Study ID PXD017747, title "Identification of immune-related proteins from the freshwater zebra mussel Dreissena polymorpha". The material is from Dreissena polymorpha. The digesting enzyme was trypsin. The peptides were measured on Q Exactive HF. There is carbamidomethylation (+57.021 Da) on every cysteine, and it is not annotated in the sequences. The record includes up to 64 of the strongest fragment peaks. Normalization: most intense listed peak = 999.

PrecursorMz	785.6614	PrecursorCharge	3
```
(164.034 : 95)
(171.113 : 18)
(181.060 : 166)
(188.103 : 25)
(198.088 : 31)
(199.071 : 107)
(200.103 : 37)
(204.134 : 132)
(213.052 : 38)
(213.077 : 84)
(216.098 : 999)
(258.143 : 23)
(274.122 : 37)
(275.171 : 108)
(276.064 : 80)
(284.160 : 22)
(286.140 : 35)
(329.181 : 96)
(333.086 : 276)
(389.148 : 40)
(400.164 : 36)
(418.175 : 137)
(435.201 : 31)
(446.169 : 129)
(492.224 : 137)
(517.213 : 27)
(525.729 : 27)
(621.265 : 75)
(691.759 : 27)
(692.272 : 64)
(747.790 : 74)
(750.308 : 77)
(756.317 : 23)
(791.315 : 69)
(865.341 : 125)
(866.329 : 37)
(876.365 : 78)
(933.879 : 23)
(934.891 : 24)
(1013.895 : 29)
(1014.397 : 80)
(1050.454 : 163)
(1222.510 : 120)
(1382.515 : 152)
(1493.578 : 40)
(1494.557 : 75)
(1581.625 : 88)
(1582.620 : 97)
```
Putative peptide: SQICDGIAQCGDGKDEEGCAGK (prob. 99%)
Mods: only the fixed ones
Formula: C90H147N29O39S3
Theoretical neutral mass: 2353.9573 Da
Precursor mass error: +2.1 ppm
Explained intensity: 80%
Peak assignments:
```
(164.034 : 95) ?
(171.113 : 18) internal GI
(181.060 : 166) ?
(188.103 : 25) a2
(198.088 : 31) b2-H2O
(199.071 : 107) b2-NH3
(200.103 : 37) internal AQ
(204.134 : 132) y2
(213.052 : 38) ?
(213.077 : 84) ?
(216.098 : 999) b2
(258.143 : 23) y3-NH3
(274.122 : 37) internal IC
(275.171 : 108) y3
(276.064 : 80) internal CD
(284.160 : 22) ?
(286.140 : 35) internal DGI
(329.181 : 96) b3
(333.086 : 276) internal CDG
(389.148 : 40) internal ICD
(400.164 : 36) ?
(418.175 : 137) y4-NH3
(435.201 : 31) y4
(446.169 : 129) internal ICDG
(492.224 : 137) y5
(517.213 : 27) y10-NH3++
(525.729 : 27) y10++
(621.265 : 75) y6
(691.759 : 27) ?
(692.272 : 64) ?
(747.790 : 74) ?
(750.308 : 77) y7
(756.317 : 23) ?
(791.315 : 69) y15++
(865.341 : 125) y8
(866.329 : 37) ?
(876.365 : 78) y17++
(933.879 : 23) y18++
(934.891 : 24) ?
(1013.895 : 29) y19++
(1014.397 : 80) ?
(1050.454 : 163) y10
(1222.510 : 120) y12
(1382.515 : 152) y13
(1493.578 : 40) ?
(1494.557 : 75) ?
(1581.625 : 88) y15
(1582.620 : 97) y15 isotope
```